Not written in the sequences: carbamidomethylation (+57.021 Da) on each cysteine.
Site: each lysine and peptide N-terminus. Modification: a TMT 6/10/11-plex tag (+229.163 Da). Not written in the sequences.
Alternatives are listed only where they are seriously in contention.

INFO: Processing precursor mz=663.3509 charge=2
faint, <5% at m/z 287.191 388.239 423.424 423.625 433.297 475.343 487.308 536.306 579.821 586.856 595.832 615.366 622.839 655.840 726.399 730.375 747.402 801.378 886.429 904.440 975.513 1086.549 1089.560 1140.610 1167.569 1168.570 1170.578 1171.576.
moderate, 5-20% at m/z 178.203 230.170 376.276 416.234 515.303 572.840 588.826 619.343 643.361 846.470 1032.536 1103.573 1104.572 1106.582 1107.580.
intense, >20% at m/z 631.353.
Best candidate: GEVQM[+15.9949]CK (highly likely, 90%)
Molecular formula: C49[13C]8H98N12[15N]2O17S2 | Monoisotopic mass: 1324.6885 Da | From protein: V-type immunoglobulin domain-containing suppressor of T-cell activation (Vsir, Q9D659) | Location: 78-84
Matched peaks:
376.276 → y1
536.306 → y2
287.191 → b1
416.234 → b2
515.303 → b3
643.361 → b4
619.343 → y3-CH4SO
747.402 → y4-CH4SO
846.470 → y5-CH4SO
975.513 → y6-CH4SO
726.399 → b5-CH4SO
886.429 → b6-CH4SO
388.239 → a2
487.308 → a3
615.366 → a4
631.353 → parent-CH4SO++
230.170 → intact tag

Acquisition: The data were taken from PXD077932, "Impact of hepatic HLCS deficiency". This sample is of Mus musculus origin. Sample details: run type: fraction series; material: liver; genotype: Hlcs floxed; time: 24 h fasted; tmt mix: eGFP-injected control and iCre-injected Hlcs liver knockout; fraction: 16. Peptides were generated by digestion with trypsin. Tandem mass spectra were obtained on Orbitrap Fusion Lumos by means of HCD fragmentation.